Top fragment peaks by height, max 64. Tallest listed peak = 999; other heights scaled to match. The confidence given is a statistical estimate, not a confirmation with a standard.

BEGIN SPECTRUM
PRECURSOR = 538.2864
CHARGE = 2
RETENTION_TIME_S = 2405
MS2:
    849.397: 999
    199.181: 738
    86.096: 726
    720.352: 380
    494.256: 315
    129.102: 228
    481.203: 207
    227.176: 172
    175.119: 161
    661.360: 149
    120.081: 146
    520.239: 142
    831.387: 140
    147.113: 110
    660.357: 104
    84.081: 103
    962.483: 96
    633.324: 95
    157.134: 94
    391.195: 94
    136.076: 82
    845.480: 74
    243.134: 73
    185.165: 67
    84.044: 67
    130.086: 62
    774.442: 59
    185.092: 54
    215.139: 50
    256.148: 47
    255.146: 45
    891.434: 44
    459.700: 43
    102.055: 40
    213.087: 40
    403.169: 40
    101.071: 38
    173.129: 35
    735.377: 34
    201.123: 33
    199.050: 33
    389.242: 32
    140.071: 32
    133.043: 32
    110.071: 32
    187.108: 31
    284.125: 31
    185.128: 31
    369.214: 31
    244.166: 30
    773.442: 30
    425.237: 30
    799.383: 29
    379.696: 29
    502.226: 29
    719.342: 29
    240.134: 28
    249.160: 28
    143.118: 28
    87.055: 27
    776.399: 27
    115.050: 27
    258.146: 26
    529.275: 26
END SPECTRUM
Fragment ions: 84.04 [imm E-18] | 86.10 [imm L/I] | 102.06 [imm E] | 173.13 [internal SL-28] | 175.12 [y(1)] | 199.18 [a(2)] | 201.12 [internal SL] | 215.14 [internal IE-28] | 227.18 [b(2)] | 243.13 [internal IE] | 391.20 [y(3)] | 425.24 [b(4)-18] | 502.23 [y(4)-18] | 520.24 [y(4)] | 633.32 [y(5)] | 720.35 [y(6)] | 831.39 [y(7)-18] | 849.40 [y(7)] | 962.48 [y(8)]
Proposed peptide: LIESLETDR
Match confidence: 0.99
Modified residues: none; Elemental formula: C45H78N12O18; Calculated mass: 1074.5557 Da; Precursor error: +2.4 ppm; Intensity explained: 59%; Bonds covered: 7 of 8; Protein: Peptidyl-prolyl cis-trans isomerase (KIW84_066604, A0A9D5ABT5); Residues: 222-230; Protein's organism: Pisum sativum; Residues whose order the peaks leave open: T7-D8

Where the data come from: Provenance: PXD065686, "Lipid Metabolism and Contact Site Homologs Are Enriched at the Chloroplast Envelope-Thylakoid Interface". Organism of origin: Lathyrus oleraceus. The study asks how lipids move from the chloroplast envelope to the thylakoid membrane, testing for direct membrane contacts. Pea chloroplast membranes were split into inner envelope and thylakoid fractions and then separated on continuous sucrose gradients. Serial gradient fractions were profiled by proteomics to find proteins enriched in an intermediate-density membrane population. The enzyme used for digestion was trypsin. The measurements were made on Orbitrap Eclipse.